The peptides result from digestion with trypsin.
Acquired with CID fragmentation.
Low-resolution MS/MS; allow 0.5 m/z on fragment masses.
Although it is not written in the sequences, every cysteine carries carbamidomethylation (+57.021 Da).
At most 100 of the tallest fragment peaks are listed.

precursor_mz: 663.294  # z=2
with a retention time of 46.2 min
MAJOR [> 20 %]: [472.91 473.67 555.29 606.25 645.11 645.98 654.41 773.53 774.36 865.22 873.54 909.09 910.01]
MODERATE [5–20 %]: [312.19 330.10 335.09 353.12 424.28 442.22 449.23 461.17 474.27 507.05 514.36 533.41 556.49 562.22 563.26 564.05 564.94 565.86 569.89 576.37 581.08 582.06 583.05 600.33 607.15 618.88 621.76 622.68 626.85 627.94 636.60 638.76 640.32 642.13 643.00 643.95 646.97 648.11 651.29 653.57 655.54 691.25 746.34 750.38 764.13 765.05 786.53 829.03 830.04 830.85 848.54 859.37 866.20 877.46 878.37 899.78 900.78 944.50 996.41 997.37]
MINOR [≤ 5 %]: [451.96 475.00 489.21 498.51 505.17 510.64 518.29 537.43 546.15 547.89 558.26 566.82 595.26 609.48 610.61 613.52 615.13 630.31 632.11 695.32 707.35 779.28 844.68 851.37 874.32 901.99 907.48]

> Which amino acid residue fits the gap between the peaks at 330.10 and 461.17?
The two peaks differ by 131.07; this matches methionine (M), residue mass 131.04.

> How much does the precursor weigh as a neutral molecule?
Computed: 1324.573 Da. Method: (m/z − 1.00728) × 2.

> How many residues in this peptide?
The peptide is 11 residues long.

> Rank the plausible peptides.
DTIMDSTLNCR
How sure: 99%

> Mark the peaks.
b3-H2O+ (312.19), b3+ (330.10), y2+ (335.09), y3+ (449.23), b4+ (461.17), y9++ (555.29), b5-H2O+ (558.26), y4+ (562.22), p-H2O++ (654.41), b7-H2O+ (746.34), y6+ (750.38), b8-H2O+ (859.37), y7+ (865.22), y7+ isotope (866.20), b8+ (877.46), y8+ (996.41), y8+ isotope (997.37)

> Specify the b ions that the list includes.
b3, b4 and b8.

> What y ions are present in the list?
y2, y3, y4, y6, y7, y8 and y9.

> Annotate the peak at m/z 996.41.
m/z 996.41, ion y8+, the last 8 residues (MDSTLNCR), charge 1+.